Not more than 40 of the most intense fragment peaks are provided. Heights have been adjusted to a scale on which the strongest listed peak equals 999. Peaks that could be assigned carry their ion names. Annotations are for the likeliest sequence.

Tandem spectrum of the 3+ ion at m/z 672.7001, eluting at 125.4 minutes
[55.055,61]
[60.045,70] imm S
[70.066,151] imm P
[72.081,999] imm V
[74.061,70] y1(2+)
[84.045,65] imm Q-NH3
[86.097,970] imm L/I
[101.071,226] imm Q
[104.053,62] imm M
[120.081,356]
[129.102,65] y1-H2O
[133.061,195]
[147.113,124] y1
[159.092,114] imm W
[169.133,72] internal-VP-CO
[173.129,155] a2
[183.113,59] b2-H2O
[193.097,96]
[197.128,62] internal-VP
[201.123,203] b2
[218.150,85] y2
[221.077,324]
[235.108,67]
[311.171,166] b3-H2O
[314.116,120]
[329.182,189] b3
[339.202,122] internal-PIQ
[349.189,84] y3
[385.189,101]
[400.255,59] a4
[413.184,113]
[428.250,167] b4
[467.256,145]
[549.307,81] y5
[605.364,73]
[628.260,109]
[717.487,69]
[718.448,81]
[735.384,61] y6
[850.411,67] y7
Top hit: VTQVPIQTSLVDWSLMAK
Probability: 99%
Other candidates: none close
Modified residues: none | Formula: C91H150N22O27S | Backbone bonds with an ion: 9 of 17 | Precursor neutral mass: 2015.078 Da

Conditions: The sample derives from Cryptococcus neoformans VNI. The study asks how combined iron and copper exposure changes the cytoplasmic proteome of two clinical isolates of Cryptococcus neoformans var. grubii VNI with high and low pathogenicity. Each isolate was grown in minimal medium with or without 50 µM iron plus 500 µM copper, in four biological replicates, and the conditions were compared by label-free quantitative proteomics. Digestion: trypsin. MS used: Q Exactive HF.